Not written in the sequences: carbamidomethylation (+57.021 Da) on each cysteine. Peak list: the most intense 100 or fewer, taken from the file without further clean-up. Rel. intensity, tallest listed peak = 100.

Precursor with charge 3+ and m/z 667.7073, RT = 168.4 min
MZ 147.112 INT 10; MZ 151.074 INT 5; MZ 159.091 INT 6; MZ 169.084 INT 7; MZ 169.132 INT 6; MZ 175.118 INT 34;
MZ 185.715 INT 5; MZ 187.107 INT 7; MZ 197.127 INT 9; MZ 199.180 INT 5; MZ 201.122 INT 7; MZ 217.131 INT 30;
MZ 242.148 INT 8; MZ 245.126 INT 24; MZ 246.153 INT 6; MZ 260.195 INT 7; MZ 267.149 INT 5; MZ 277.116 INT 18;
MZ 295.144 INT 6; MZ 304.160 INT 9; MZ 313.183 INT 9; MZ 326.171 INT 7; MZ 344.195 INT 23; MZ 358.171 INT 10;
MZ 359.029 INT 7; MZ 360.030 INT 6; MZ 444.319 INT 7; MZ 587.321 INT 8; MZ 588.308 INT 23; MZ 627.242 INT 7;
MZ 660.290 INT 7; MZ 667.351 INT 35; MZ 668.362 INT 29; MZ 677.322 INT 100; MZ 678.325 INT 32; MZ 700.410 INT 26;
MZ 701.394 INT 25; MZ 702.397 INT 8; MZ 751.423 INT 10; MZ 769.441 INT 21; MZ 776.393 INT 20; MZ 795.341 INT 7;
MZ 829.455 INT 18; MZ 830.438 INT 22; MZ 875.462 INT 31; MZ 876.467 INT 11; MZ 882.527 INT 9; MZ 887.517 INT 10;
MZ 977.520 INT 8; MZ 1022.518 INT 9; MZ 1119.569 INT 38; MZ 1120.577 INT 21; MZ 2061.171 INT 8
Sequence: QLAILTELPFVVPFEER (secure)
Modified residues: none | Elemental formula: C95H149N21O26 | Calculated mass: 2000.0983 Da | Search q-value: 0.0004 | Stretches of unproven order: Q1-L2, I4-E7, P13-E15
Peaks accounted for: 169.132: internal-VP-CO, 175.118: y1, 197.127: internal-VP, 217.131: internal-PF-CO, 242.148: b2, 245.126: internal-PF, 277.116: internal-FE, 304.160: y2, 313.183: b3, 344.195: internal-PFV, 587.321: y15^3, 660.290: y5-NH3, 677.322: y5, 678.325: y5 iso1, 751.423: b7-H2O, 769.441: b7, 776.393: y6, 875.462: y7, 876.467: y7 iso1, 882.527: b8, 1022.518: y8, 1119.569: y9, 1120.577: y9 iso1

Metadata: The sample comes from Mus musculus. Sample conditions: treatment: proximity labeling with Lamp1 bait. The digesting enzyme was trypsin. Mass spectrometer: Q Exactive. Fragmentation method: HCD.